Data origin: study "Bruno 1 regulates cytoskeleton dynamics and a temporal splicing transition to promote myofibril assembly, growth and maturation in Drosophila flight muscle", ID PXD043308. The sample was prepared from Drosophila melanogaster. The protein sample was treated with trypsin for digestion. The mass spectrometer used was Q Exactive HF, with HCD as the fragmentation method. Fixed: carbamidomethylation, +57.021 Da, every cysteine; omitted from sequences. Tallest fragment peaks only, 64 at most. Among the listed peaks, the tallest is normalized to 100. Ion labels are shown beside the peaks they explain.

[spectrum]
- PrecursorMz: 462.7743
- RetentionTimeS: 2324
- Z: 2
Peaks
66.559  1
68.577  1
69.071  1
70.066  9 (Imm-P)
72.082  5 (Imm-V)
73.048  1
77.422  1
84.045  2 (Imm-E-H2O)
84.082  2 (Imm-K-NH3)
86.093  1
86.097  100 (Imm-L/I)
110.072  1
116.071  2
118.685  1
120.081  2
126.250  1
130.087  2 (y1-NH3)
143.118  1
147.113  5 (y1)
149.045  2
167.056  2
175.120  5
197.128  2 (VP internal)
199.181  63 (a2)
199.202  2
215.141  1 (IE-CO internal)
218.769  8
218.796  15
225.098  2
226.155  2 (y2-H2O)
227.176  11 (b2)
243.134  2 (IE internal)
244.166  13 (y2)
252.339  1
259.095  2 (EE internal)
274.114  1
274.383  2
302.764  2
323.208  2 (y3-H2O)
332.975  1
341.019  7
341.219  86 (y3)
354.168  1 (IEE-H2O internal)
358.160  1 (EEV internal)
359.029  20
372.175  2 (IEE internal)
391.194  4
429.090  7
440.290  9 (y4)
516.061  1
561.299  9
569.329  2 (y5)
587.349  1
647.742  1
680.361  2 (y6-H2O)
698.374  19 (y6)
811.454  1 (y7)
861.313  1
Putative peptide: LIEEVPPK [99%]
Modified residues: none | Molecular formula: C43H73N9O13 | Cleavages seen: 7 of 7 | Protein: NADH dehydrogenase [ubiquinone] iron-sulfur protein 6, mitochondrial (ND-13A, Q9VMU0) | Location: 71-78 | Organism: Drosophila melanogaster | Precursor neutral mass: 923.534 Da | Order not shown by the fragments: none